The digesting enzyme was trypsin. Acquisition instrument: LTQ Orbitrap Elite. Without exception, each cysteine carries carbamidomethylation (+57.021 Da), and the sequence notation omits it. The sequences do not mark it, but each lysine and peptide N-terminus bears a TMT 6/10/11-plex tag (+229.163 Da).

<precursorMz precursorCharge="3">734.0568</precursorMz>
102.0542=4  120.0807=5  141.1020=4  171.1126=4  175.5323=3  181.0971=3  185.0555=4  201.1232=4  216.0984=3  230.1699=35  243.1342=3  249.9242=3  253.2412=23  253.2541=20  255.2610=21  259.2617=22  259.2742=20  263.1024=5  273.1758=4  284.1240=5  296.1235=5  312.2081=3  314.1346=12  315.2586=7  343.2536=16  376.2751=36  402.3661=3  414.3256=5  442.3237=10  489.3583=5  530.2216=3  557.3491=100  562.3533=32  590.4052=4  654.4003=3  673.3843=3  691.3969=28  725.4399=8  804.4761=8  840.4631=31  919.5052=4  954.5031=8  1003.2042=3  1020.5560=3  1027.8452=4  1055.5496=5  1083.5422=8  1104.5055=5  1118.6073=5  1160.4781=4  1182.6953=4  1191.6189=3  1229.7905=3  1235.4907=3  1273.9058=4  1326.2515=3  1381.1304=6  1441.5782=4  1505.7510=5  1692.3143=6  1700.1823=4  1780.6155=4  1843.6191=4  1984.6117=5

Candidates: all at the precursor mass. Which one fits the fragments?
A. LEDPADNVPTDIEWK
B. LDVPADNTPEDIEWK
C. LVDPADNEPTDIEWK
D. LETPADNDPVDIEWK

C (LVDPADNEPTDIEWK).

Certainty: firm
Peak annotations:
  102.0542 immonium E
  230.1699 cleaved tag
  243.1342 internal IE
  284.1240 internal DPA
  296.1235 internal PTD-H2O
  314.1346 internal PTD
  315.2586 a1
  343.2536 b1
  376.2751 y1
  414.3256 a2
  442.3237 b2
  557.3491 b3
  562.3533 y2
  654.4003 b4
  673.3843 y3-H2O
  691.3969 y3
  725.4399 b5
  804.4761 y4
  840.4631 b6
  919.5052 y5
  954.5031 b7
  1020.5560 y6
  1055.5496 a8
  1083.5422 b8